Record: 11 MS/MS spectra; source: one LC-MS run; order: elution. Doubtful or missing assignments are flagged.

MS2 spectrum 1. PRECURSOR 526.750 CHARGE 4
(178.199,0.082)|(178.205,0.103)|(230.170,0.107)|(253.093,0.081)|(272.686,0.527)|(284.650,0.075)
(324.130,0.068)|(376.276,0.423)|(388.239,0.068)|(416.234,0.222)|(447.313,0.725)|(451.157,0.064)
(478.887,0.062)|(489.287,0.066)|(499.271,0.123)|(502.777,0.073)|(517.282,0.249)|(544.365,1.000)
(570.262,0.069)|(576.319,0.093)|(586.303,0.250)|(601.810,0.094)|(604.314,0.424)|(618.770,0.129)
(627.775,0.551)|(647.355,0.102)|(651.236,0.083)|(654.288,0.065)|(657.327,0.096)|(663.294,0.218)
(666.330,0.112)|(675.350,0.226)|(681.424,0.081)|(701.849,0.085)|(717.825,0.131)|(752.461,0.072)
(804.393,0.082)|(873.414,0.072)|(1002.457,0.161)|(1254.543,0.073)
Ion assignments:
y1: 376.276
y2: 447.313
y3: 544.365
y3^2: 272.686
y4: 681.424
y5: 752.461
y7^2: 502.777
b2: 416.234
b3: 517.282
b4: 604.314
b5: 675.350
b6: 804.393
y9-98^2: 601.810
y10-98^2: 666.330
y11-98^2: 701.849
b3-18: 499.271
b4-18: 586.303
b7-98: 873.414
b8-98: 1002.457
b9-98^2: 570.262
b10-98: 1254.543
b10-98^2: 627.775
b11-98^2: 663.294
a2: 388.239
a3: 489.287
a4: 576.319
a5: 647.355
internal HD: 253.093
internal HDA: 324.130
intact tag: 230.170
Sequence: (+229.16)-GETSAES(+79.97)EHDAHPAK(+229.16)
Probability: 0.98

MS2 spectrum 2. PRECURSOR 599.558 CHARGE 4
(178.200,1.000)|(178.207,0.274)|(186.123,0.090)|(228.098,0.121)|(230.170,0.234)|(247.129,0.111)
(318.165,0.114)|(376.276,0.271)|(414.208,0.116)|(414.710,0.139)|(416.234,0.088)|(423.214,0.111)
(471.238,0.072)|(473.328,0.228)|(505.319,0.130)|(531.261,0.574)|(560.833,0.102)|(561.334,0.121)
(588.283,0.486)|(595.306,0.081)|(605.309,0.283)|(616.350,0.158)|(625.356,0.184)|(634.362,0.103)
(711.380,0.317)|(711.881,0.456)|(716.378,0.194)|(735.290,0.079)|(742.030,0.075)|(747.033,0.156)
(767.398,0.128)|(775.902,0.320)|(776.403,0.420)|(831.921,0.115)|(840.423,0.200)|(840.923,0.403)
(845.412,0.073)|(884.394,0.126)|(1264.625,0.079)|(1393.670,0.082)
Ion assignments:
y1: 376.276
y2: 505.319
y3: 634.362
y5^2: 560.833
y6^2: 625.356
y8^2: 711.380
y9^2: 775.902
y10^2: 840.423
b5: 716.378
b6: 845.412
b6^2: 423.214
y3-18: 616.350
b6-18^2: 414.208
prec-17^4: 595.306
intact tag: 230.170
y5^2+i: 561.334
y8^2+i: 711.881
y9^2+i: 776.403
y10^2+i: 840.923
Sequence: GEDGK(+229.16)EEGDEK(+229.16)EEEK(+229.16)
Probability: 0.99

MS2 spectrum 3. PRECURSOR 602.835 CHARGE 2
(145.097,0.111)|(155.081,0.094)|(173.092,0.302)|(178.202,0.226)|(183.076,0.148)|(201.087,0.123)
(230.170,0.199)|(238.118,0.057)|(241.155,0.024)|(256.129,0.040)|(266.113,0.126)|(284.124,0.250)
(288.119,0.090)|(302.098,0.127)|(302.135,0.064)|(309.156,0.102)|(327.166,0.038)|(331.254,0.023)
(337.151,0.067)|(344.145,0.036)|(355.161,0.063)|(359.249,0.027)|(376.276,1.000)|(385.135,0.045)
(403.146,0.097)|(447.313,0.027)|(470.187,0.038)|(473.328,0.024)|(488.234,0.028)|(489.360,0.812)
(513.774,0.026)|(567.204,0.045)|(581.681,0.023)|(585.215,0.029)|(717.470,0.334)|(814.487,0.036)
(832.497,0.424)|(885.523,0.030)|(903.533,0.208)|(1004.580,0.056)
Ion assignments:
y1: 376.276
y2: 489.360
y4: 717.470
y5: 832.497
y6: 903.533
y7: 1004.580
b2: 201.087
b3: 302.135
y1-17: 359.249
y5-18: 814.487
y6-18: 885.523
b2-18: 183.076
b3-18: 284.124
b4-18: 355.161
b5-18: 470.187
b6-18: 585.215
a2: 173.092
internal TAD: 288.119
internal ADD: 302.098
internal DDL: 344.145
internal TADD: 403.146
intact tag: 230.170
Sequence: EATADDLIK(+229.16)
Probability: 0.99

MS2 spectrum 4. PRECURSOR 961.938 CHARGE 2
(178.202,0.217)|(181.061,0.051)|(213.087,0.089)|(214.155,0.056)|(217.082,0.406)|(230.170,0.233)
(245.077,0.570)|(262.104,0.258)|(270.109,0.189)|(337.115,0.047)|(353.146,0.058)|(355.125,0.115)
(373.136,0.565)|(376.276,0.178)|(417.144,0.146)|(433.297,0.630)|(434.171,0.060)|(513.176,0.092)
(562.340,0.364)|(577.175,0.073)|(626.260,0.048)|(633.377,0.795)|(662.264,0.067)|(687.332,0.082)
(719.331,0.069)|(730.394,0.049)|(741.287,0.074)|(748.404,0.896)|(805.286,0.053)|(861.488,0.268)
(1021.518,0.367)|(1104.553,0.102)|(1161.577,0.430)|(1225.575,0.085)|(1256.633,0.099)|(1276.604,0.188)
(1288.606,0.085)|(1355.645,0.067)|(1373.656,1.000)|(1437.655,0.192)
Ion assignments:
y1: 376.276
y2: 433.297
y3: 562.340
y4: 633.377
y5: 748.404
y6: 861.488
y7: 1021.518
y9: 1225.575
y11: 1437.655
y11^2: 719.331
b2: 245.077
b3: 373.136
y5-18: 730.394
y8-64: 1104.553
y9-64: 1161.577
y10-64: 1276.604
y11-64: 1373.656
y11-64^2: 687.332
b3-18: 355.125
a2: 217.082
internal PD: 213.087
internal PDG: 270.109
internal PDGM(+15.99): 417.144
internal PDGM(+15.99)C(+57.02): 577.175
intact tag: 230.170
Sequence: DEQIPDGM(+15.99)C(+57.02)IDAEGK(+229.16)
Probability: 0.99

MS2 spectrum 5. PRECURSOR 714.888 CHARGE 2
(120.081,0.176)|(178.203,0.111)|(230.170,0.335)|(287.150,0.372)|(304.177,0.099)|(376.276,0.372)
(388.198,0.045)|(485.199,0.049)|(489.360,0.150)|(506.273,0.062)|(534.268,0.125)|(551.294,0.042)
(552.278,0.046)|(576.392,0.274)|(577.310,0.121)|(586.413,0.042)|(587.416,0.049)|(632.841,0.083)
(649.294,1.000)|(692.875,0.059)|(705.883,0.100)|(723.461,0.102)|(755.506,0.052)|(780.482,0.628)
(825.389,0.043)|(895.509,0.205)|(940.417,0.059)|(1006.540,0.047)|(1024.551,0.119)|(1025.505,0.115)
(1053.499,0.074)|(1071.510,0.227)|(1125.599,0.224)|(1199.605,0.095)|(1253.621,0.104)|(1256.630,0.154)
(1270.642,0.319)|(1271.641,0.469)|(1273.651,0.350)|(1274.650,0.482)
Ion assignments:
y1: 376.276
y2: 489.360
y3: 576.392
y4: 723.461
y5: 780.482
y6: 895.509
y7: 1024.551
y8: 1125.599
b2: 304.177
b4: 534.268
b5: 649.294
b8: 940.417
b9: 1053.499
y7-18: 1006.540
y9-17^2: 632.841
b2-17: 287.150
b3-17: 388.198
a4: 506.273
a9: 1025.505
prec-18^2: 705.883
imm F: 120.081
intact tag: 230.170
Sequence: FRTEDGFSLK(+229.16)
Probability: 0.99

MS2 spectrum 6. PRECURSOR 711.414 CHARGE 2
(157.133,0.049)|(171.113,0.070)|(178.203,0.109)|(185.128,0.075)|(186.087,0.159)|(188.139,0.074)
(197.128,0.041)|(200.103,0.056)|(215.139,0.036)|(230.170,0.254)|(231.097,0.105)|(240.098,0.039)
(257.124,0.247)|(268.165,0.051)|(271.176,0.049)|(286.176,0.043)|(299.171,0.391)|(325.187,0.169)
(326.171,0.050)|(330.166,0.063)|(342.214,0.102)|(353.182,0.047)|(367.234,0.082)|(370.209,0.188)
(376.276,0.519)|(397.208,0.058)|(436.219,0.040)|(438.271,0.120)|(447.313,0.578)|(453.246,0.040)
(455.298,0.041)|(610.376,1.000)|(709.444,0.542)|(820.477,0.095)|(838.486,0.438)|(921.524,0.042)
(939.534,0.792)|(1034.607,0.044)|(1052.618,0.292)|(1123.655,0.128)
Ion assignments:
y1: 376.276
y2: 447.313
y3: 610.376
y4: 709.444
y5: 838.486
y6: 939.534
y7: 1052.618
y8: 1123.655
b2: 171.113
b3: 299.171
b4: 370.209
y5-18: 820.477
y6-18: 921.524
y7-18: 1034.607
b4-17: 353.182
a3: 271.176
a4: 342.214
internal AL-28: 157.133
internal AL: 185.128
internal GQ: 186.087
internal LT-18: 197.128
internal QA: 200.103
internal LT: 215.139
internal TE: 231.097
internal GQA: 257.124
internal ALT-18: 268.165
internal ALT: 286.176
internal TEV: 330.166
intact tag: 230.170
Sequence: LGQALTEVYAK(+229.16)
Probability: 0.99

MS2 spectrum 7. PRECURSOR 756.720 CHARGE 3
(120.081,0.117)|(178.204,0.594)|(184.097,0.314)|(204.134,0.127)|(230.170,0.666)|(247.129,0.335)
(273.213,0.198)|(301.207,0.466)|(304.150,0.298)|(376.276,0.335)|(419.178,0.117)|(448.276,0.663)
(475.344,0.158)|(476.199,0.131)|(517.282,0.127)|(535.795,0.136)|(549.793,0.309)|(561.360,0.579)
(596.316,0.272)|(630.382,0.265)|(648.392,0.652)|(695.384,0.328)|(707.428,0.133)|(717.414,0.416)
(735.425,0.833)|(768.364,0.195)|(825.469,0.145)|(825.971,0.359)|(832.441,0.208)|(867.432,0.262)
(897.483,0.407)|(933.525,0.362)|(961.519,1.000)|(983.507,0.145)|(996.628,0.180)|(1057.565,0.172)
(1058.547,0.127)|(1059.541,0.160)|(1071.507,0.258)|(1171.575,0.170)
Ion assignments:
b3: 630.382
b4: 717.414
b5: 832.441
intact tag: 230.170
Sequence: (+229.16)-TLWSDPGVQEC(+57.02)YDRRR via the M+1 peak
Probability: 0.30
Competing matches: none of these (0.70)

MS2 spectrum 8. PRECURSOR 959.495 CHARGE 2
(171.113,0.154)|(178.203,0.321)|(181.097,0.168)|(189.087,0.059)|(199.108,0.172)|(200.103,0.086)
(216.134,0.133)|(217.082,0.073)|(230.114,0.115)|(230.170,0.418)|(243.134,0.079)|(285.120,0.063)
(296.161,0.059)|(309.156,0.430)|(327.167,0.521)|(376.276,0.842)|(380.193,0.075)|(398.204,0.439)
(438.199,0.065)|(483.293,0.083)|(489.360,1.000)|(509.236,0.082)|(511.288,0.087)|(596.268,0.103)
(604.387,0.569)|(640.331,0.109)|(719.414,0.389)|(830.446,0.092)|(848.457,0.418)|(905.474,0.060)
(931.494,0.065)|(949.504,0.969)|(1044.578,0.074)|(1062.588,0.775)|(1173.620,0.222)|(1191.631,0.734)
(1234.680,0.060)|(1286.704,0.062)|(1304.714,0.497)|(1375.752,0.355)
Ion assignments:
y1: 376.276
y2: 489.360
y3: 604.387
y4: 719.414
y5: 848.457
y6: 949.504
y7: 1062.588
y8: 1191.631
y9: 1304.714
y10: 1375.752
b2: 217.082
y5-18: 830.446
y6-18: 931.494
y7-18: 1044.578
y8-18: 1173.620
y9-18: 1286.704
b6-18: 596.268
a2: 189.087
internal PT-28: 171.113
internal PT-18: 181.097
internal PT: 199.108
internal QA: 200.103
internal TQ: 230.114
internal LE: 243.134
internal PTQ-18: 309.156
internal PTQ: 327.167
internal PTQA: 398.204
internal PTQAL: 511.288
internal PTQALE: 640.331
intact tag: 230.170
Sequence: SEPTQALELTEDDIK(+229.16)
Probability: 0.99

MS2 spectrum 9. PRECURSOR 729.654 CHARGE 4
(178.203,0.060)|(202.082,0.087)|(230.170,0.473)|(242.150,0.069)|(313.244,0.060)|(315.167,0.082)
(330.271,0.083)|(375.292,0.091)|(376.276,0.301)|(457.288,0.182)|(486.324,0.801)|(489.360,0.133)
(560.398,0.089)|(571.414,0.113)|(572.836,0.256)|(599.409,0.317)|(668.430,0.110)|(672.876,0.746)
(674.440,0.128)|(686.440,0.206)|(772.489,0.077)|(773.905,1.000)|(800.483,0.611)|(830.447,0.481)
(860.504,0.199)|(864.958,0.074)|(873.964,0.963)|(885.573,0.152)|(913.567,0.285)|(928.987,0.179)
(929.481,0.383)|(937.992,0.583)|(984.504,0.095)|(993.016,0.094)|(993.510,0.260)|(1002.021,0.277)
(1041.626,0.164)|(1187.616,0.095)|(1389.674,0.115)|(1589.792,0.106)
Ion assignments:
y1: 376.276
y2: 489.360
y3: 560.398
y4: 674.440
y6: 860.504
y8^2: 572.836
y10^2: 672.876
y12^2: 773.905
y13^2: 830.447
y14^2: 873.964
y15^2: 937.992
y16^2: 1002.021
b2: 486.324
b3: 599.409
b4: 686.440
b5: 800.483
b6: 913.567
b6^2: 457.288
b7: 1041.626
y14-18^2: 864.958
y15-18^2: 928.987
y15-17^2: 929.481
y16-18^2: 993.016
y16-17^2: 993.510
b4-18: 668.430
a1: 330.271
a3: 571.414
a5: 772.489
a6: 885.573
internal SN: 202.082
internal QI: 242.150
internal ISN: 315.167
intact tag: 230.170
Sequence: K(+229.16)QISNLQQSISDAEQRGENALK(+229.16)
Probability: 0.99

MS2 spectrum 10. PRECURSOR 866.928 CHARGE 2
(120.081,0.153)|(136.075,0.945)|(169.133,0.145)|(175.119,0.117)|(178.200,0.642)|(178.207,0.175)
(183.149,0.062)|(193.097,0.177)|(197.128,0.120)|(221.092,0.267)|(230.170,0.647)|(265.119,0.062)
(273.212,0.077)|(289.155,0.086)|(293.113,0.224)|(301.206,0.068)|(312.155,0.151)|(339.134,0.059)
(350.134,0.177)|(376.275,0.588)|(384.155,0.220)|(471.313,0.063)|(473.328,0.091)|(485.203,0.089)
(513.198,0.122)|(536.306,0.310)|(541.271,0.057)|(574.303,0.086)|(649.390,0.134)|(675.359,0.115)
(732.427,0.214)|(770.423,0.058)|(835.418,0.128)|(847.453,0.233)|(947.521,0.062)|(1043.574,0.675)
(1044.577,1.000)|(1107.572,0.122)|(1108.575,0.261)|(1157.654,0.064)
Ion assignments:
y1: 376.275
y2: 536.306
y3: 649.390
y7: 1107.572
y9^2: 675.359
b2: 221.092
b3: 384.155
b4: 513.198
y4-64: 732.427
y5-64: 847.453
y7-64: 1043.574
a2: 193.097
a4: 485.203
internal PVD: 312.155
internal GYE: 350.134
imm Y: 136.075
intact tag: 230.170
Sequence: YGYEIPVDM(+15.99)LC(+57.02)K(+229.16)
Probability: 0.98

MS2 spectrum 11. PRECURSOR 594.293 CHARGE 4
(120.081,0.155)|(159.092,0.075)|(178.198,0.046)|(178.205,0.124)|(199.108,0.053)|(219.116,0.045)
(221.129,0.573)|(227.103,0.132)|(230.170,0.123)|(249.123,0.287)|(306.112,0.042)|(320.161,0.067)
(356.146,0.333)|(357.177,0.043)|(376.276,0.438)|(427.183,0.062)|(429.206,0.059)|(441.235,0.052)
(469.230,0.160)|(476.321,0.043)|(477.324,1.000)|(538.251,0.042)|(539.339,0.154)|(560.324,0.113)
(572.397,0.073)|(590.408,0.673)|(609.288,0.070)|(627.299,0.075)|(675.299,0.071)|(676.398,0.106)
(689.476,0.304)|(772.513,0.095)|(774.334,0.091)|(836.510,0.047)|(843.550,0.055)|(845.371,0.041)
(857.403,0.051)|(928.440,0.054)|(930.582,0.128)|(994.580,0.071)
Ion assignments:
y1: 376.276
y2: 539.339
y3: 676.398
y9^3: 469.230
b3: 357.177
imm F: 120.081
imm W: 159.092
intact tag: 230.170
Sequence: QEVPSWLENMAFEHHYK(+229.16)
Probability: 0.80
Competing matches: none of these (0.20)

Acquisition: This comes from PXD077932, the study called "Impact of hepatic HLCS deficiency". The sample was prepared from Mus musculus. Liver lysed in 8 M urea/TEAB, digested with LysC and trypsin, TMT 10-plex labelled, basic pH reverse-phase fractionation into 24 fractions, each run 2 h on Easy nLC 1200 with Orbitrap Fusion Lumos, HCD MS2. The sample: run type: fraction series; material: liver; genotype: Hlcs floxed; time: 24 h fasted; tmt mix: eGFP-injected control and iCre-injected Hlcs liver knockout; fraction: 13. Enzyme: trypsin. Which instrument and fragmentation? Orbitrap Fusion Lumos and HCD.